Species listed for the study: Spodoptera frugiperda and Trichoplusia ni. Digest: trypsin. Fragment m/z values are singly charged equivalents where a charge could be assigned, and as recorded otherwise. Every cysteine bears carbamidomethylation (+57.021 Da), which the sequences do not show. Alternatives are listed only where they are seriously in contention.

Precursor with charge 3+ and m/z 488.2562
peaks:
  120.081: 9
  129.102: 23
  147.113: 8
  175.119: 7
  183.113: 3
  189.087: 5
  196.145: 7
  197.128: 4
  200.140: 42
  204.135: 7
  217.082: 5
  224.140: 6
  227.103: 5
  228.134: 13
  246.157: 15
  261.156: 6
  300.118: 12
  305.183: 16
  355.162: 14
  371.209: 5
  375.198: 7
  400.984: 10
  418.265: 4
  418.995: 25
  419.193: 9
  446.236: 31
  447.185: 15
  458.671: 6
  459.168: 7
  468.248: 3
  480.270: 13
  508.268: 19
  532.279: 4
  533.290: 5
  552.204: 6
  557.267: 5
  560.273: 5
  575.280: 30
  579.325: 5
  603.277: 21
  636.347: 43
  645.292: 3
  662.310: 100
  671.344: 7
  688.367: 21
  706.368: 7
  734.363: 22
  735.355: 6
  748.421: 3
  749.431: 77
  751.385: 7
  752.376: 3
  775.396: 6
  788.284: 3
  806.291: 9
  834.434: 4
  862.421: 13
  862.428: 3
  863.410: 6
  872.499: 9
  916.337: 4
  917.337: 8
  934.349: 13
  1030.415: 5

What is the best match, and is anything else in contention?
IKPSDFISEAEAR (0.99)

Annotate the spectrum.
{"120.08": "imm. F", "175.12": "y1", "246.16": "y2", "300.12": "internal-PSD", "375.20": "y3", "446.24": "y4", "447.19": "internal-PSDF", "557.27": "y5-H2O", "560.27": "internal-PSDFI", "575.28": "y5", "662.31": "y6", "671.34": "b6-NH3", "688.37": "b6", "775.40": "y7"}

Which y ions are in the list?
y1, y2, y3, y4, y5, y6 and y7.

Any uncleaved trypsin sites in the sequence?
No, none.

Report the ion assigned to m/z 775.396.
For m/z 775.396, the assignment is y7: the last 7 residues (ISEAEAR), charge 1+.

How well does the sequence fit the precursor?
The computed m/z is 488.2561; the error is therefore +0.3 ppm.